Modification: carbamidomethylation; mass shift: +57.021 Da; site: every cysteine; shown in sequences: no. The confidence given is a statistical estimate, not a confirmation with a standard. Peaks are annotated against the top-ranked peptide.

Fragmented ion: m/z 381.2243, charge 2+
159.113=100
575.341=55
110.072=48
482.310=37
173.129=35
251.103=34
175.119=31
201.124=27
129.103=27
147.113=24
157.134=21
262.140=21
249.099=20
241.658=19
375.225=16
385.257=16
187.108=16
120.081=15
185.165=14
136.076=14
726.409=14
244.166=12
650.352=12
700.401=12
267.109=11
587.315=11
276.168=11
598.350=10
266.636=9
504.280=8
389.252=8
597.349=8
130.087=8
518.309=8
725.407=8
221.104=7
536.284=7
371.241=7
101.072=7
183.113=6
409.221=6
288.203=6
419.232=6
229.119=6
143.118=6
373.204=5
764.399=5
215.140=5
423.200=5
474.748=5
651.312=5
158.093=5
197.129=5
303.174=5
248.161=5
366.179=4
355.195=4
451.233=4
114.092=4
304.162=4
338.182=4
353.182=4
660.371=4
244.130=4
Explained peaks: [(147.113, "y1"), (262.140, "y2"), (375.225, "y3"), (575.341, "y5"), (187.108, "b2"), (129.103, "y1-H2O"), (130.087, "y1-NH3"), (244.130, "y2-H2O"), (159.113, "a2")]
Interpretation: SVSLLDK - fairly high, 95%
Error: +1.3 ppm | Intensity explained: 30% | Residues whose order the peaks leave open: S1-V2, S3-L4
Apparently also in the isolation window: LEHIM[Oxidation]DLTR, 3+, precursor 381.87. Ions: y1 175.119, y2 276.168, y3 389.252, y4 504.280, y5 651.312, y6 764.399

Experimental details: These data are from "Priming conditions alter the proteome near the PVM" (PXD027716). Sample source (organism): Mus musculus. The sample: strain: T. gondii ME49 expressing GFP and luciferase; material: bone marrow-derived dendritic cells; treatment: Toxoplasma gondii infection; time: 2 h post-infection. The digesting enzyme was trypsin. The peptide ions were fragmented by HCD; the mass spectrometer was Q Exactive HF.